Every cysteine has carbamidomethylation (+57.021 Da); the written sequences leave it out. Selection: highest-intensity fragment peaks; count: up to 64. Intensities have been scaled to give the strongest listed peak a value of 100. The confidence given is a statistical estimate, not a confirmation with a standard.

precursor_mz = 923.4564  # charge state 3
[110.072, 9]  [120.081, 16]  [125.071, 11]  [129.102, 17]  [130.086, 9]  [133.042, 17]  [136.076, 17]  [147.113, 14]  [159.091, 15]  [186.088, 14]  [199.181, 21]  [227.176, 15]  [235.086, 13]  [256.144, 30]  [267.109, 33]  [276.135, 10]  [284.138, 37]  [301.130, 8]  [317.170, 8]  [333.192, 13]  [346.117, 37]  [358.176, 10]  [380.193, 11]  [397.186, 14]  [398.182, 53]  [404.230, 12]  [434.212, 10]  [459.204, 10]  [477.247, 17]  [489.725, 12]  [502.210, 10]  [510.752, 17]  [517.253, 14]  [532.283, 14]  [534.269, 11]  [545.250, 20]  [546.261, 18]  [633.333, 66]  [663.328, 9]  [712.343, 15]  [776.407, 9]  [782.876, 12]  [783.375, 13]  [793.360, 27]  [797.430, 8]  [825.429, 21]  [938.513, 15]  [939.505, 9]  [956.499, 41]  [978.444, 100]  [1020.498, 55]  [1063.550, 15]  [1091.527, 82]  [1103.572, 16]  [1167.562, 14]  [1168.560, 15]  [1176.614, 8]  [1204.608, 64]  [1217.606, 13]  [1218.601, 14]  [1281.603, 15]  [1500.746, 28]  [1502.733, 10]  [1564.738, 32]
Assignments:
y1 +K: 147.113
y2 +W: 333.192
y12: 1564.738
y12(2+): 782.876
b2 +HE: 267.109
b6: 633.333
b6(2+): 317.170
b7 +C: 793.360
b7(2+): 397.186
b9 +GQ: 978.444
b9(2+): 489.725
b10 +I: 1091.527
b10(2+): 546.261
b11 +I: 1204.608
b21(2+): 1218.601
y1-18: 129.102
y1-17: 130.086
a11: 1176.614
internal GQ: 186.088
internal II-28: 199.181
internal II: 227.176
internal PW-28: 256.144
internal PW: 284.138
internal CGQ: 346.117
internal ICGQ: 459.204
imm H: 110.072
imm F: 120.081
imm C(cam): 133.042
imm Y: 136.076
imm W: 159.091
y12(2+)+i: 783.375
Best hit: HEPVGICGQIIPWN(-nh3)YPFVMLTWK [very weak, 30%]
Measured neutral mass: 2767.347 Da

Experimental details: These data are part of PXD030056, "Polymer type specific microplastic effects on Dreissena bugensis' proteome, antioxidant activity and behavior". Source organism: Dreissena rostriformis bugensis. Sample details: material: digestive gland. Proteins were cut into peptides with trypsin. The instrument used was Q Exactive HF-X.